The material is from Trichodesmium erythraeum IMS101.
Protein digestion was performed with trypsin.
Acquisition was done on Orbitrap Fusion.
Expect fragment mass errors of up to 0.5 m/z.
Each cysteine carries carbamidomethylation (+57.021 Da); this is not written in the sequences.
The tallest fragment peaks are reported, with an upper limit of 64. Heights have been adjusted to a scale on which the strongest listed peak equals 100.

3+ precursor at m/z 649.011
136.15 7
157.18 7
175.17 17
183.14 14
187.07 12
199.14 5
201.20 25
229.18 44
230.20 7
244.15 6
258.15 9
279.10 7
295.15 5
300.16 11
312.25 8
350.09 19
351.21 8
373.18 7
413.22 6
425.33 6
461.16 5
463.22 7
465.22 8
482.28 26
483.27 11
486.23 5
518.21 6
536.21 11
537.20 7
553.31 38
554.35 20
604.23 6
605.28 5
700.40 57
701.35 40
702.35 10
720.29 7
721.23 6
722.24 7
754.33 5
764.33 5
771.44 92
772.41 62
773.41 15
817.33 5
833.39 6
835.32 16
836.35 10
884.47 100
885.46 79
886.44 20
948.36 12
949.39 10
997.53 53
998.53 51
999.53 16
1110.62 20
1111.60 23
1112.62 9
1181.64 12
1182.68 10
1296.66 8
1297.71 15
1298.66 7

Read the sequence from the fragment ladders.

The precursor ion at m/z 649.011 carries charge 3+, so its neutral mass is 1944.011 Da.

y series, read from the C-terminus, starting from water plus a proton (19.018):
y1 175.17: +156.15 = R
y2 312.25: +137.08 = H
y3 425.33: +113.08 = L/I
y4 482.28: +56.95 = G
y5 553.31: +71.03 = A
y6 700.40: +147.09 = F
y7 771.44: +71.04 = A
y8 884.47: +113.03 = L/I
y9 997.53: +113.06 = L/I
y10 1110.62: +113.09 = L/I
y11 1181.64: +71.02 = A
y12 1296.66: +115.02 = D
Interval from the last y ion to the full peptide (MH+): 648.36 = an unread stretch

b-ion ladder, read starting at the N-terminus, from a single proton (1.007):
b2 229.18: +228.17 = a gap that may be D + L/I, or E + V, or M + P, or N + N (this step gives no order)
b3 300.16: +70.98 = A
b? 486.23: +186.07 = a gap that may be W, or A + D, or E + G, or S + V (this step gives no order)
b? 764.33: +278.10 = a gap that may be D + Y, or F + M, or M + M(+15.99) (this step gives no order)
b? 835.32: +70.99 = A
b? 948.36: +113.04 = L/I

From b 486.23, y 1296.66 and the neutral mass: 163.14 = Y

These singly charged ions give only part of the sequence: <gap 228.17>A<gap 186.07>YDALLLAFAGLHR. L is written for L/I.

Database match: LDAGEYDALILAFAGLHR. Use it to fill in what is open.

228.17 = LD (calculated 228.111)
186.07 = GE (calculated 186.064)
Calculated mass 1944.011 Da; observed 1944.011 Da.

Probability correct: 0.99
Fragment annotation:
- imm. Y, 136.15
- y1, 175.17
- a2, 201.20
- b2, 229.18
- y2-NH3, 295.15
- b3, 300.16
- y2, 312.25
- y3, 425.33
- y4-NH3, 465.22
- y4, 482.28
- y4 isotope, 483.27
- b5, 486.23
- y5-NH3, 536.21
- y5, 553.31
- y6, 700.40
- y7-NH3, 754.33
- b7, 764.33
- y7, 771.44
- b8, 835.32
- b8 isotope, 836.35
- y8, 884.47
- b9, 948.36
- y9, 997.53
- y10, 1110.62
- y11, 1181.64
- y11 isotope, 1182.68
- y12, 1296.66